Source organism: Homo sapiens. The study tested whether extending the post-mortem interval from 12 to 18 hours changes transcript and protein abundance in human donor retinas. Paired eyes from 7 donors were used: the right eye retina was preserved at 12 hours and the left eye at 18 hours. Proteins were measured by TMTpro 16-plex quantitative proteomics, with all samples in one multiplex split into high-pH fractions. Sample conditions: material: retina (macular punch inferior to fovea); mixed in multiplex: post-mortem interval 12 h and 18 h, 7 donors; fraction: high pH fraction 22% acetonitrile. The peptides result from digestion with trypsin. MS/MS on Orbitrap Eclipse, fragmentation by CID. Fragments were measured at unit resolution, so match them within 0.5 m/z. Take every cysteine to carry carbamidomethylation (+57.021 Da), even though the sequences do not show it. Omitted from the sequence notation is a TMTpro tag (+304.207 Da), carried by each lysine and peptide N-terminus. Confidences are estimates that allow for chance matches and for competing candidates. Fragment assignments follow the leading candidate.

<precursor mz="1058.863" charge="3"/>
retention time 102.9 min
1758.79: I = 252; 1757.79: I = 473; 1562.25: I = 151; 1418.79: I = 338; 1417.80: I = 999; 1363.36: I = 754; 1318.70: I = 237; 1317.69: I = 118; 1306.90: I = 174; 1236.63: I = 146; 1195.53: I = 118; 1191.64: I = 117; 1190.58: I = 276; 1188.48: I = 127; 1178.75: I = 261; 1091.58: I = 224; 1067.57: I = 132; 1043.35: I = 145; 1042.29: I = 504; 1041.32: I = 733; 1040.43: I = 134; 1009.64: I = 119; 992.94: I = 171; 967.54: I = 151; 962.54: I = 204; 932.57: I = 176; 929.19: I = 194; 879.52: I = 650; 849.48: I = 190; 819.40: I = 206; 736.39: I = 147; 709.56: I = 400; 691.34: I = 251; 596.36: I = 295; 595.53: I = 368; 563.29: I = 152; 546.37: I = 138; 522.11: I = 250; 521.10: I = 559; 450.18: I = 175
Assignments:
y3 +DCR: 450.18
y4 +L: 563.29
y5 +Q: 691.34
y6 +Q: 819.40
y7 +L: 932.57
y9 +QQ: 1188.48
y10 +E: 1317.69
y14: 1757.79
y14^2: 879.52
y15^2 +V: 929.19
y16^2 +Q: 992.94
b4: 736.39
b5 +L: 849.48
b6 +L: 962.54
b7 +E: 1091.58
b8 +V: 1190.58
b9 +Q: 1318.70
b10 +V: 1417.80
b10^2: 709.56
b18^2: 1178.75
b20^2 +QQ: 1306.90
b21^2 +L: 1363.36
b7^2 or y4-NH3: 546.37
b8 13C: 1191.64
b10 13C: 1418.79
y14 13C: 1758.79
Top candidate: GMENLLEVQVPEDVEQQLQQLDCR
Confidence: almost certain
Next best: n/a
PTMs: only the fixed ones
Chemical formula: C127[13C]7H221N35[15N]2O47S2
Theoretical neutral mass: 3173.5658 Da
Intensity explained: 66%
Organism: Homo sapiens
Order not shown by the fragments: G1-N4, P11-V14, D22-R24